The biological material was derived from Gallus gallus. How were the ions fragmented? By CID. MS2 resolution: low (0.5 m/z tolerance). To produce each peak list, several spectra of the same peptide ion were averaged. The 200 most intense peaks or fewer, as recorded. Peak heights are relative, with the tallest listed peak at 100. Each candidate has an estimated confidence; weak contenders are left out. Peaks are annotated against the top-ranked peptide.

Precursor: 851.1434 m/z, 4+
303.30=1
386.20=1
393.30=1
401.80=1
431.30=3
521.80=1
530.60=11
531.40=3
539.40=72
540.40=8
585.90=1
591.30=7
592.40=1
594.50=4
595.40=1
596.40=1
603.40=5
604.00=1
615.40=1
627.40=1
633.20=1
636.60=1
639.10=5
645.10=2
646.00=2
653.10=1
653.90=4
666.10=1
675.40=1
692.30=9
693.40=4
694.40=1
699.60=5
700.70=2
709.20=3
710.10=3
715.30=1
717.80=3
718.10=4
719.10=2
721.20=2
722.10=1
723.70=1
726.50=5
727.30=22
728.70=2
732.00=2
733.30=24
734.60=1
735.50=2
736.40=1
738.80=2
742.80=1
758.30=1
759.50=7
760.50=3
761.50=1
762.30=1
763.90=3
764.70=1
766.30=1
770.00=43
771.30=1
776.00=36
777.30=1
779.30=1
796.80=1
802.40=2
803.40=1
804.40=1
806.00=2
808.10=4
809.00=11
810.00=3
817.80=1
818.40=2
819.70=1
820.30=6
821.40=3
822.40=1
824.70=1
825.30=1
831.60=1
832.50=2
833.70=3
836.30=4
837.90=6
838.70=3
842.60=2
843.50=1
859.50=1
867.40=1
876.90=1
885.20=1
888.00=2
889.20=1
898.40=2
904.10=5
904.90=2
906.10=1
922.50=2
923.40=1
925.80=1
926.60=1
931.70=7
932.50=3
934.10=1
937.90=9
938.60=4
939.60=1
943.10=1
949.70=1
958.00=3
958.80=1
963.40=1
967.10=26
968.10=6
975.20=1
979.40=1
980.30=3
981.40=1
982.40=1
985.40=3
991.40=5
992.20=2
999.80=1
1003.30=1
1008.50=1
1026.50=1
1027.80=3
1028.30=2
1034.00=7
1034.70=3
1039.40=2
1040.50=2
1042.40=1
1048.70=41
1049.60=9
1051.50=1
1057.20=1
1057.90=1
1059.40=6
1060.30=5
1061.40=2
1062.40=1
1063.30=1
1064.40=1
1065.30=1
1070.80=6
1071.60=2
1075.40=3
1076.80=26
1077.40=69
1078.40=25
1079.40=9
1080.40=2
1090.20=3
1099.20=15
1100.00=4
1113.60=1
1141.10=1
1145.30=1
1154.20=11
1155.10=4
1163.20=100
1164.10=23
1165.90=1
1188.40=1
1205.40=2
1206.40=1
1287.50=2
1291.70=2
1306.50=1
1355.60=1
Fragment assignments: [(431.30, "y3+ +QQR"), (591.30, "y4+ +C[+57.0215]"), (692.30, "y5+ +T"), (820.30, "y6+ +Q"), (980.30, "y7+ +C[+57.0215]"), (1077.40, "y8+ +P"), (539.40, "y8++"), (1205.40, "y9+ +Q"), (809.00, "b14++"), (967.10, "b18++"), (1048.70, "b19++ +Y"), (1099.20, "b20++ +T"), (733.30, "b20+++"), (1163.20, "b21++ +Q"), (776.00, "b21+++"), (1291.70, "b23++ +PC[+57.0215]"), (937.90, "b25+++ +QT"), (1076.80, "b28+++ +C[+57.0215]QQ"), (1059.40, "y8-H2O+"), (1154.20, "b21-H2O++"), (592.40, "y4+ 13C"), (693.40, "y5+ 13C"), (821.40, "y6+ 13C"), (981.40, "y7+ 13C"), (1078.40, "y8+ 13C"), (1206.40, "y9+ 13C")]
Suggested sequence: SKDLNSC[+57.0215]EEKVQVVTGSAYTQPC[+57.0215]QTC[+57.0215]QQR
Conf.: confident, 99%
Mods: carbamidomethylation on C7, carbamidomethylation on C23 and carbamidomethylation on C26; Chemical formula: C137H225N43O52S3; Theoretical neutral mass: 3400.5446 Da; Cleavages seen: 11 of 28; Protein match: Vitellogenin-1 (VTG1, P87498); Position in protein: 182-210; Organism: Gallus gallus; Residues whose order the peaks leave open: S1-V14, T15-A18